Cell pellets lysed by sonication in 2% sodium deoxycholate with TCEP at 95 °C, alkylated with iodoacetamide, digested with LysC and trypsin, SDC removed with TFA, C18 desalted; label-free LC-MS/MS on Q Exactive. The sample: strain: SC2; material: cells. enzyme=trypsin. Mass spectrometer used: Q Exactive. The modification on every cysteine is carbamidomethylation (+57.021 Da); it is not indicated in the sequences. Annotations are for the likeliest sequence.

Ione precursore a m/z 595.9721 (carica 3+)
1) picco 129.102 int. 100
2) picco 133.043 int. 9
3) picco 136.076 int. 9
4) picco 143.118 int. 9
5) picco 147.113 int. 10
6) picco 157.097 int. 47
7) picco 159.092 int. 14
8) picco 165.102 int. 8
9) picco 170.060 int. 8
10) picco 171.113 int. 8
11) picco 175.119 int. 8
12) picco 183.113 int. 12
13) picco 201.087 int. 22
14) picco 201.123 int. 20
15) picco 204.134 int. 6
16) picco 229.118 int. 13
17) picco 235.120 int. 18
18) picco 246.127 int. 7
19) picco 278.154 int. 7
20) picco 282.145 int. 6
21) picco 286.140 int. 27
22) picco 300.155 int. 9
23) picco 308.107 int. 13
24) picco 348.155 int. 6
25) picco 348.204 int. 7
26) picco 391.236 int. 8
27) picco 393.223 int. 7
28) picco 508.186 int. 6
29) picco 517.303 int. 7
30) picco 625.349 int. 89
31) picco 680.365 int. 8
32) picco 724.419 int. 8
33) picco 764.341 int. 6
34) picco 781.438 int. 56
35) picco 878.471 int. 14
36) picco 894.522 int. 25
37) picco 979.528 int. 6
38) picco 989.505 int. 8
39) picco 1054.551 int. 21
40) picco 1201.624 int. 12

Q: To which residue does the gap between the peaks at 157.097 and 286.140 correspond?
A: gap=129.043; residue=glutamate (E); residue mass=129.043

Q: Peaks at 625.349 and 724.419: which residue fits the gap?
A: Subtraction gives 99.070, which matches the residue mass of valine (V) (99.068).

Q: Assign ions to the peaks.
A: a2+ at 129.10; C(cam) immonium at 133.04; VA-CO internal at 143.12; y1+ at 147.11; b2+ at 157.10; VA internal at 171.11; AE internal at 201.09; VE-CO internal at 201.12; VE internal at 229.12; PH internal at 235.12; y2+ at 278.15; EVA-H2O internal at 282.15; b3+ at 286.14; EVA internal at 300.16; FC internal at 308.11; AEF internal at 348.16; PHL internal at 348.20; y3+ at 391.24; AEFC internal at 508.19; y5+ at 625.35; y6+ at 724.42; y7+ at 781.44; y8+ at 894.52; y9+ at 1054.55; y10+ at 1201.62

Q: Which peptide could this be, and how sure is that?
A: GVEVAEFCIGVPHLMK (0.99)

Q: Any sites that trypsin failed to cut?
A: No, none.